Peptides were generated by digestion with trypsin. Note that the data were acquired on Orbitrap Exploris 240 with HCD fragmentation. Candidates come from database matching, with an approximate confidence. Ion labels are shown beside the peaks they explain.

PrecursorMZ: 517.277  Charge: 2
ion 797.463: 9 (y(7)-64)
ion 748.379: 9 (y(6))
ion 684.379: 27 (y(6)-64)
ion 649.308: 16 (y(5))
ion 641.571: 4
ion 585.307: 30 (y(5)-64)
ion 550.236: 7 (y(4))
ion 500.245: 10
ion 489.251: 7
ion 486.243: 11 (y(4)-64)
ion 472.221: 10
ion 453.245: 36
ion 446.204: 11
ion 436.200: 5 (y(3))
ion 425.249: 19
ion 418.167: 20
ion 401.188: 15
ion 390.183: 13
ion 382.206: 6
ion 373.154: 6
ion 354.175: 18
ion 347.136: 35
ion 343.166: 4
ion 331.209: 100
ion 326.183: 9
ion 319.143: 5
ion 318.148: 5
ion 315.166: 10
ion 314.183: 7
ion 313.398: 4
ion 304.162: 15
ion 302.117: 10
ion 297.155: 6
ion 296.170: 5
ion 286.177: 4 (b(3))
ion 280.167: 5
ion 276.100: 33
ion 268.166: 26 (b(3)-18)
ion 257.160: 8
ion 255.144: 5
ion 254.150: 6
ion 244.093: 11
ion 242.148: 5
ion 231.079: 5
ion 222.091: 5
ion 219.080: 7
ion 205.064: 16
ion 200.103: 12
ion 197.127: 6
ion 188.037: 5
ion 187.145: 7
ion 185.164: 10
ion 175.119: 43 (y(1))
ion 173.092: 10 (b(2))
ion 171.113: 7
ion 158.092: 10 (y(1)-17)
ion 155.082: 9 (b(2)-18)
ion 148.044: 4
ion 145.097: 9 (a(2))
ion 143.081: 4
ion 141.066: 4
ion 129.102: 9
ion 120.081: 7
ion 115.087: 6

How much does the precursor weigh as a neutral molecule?
Multiplying (m/z − 1.00728) by 2 gives a neutral mass of 1032.539 Da.

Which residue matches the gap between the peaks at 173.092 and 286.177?
The observed gap, 113.085, agrees with the residue mass of leucine or isoleucine (L/I), 113.084.

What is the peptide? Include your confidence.
ATLVVNNM[Oxidation]R
ID confidence: high, 99%

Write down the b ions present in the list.
b2 and b3.

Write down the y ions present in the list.
y1, y3, y4, y5 and y6.

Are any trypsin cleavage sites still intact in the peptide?
Missed cleavages: none.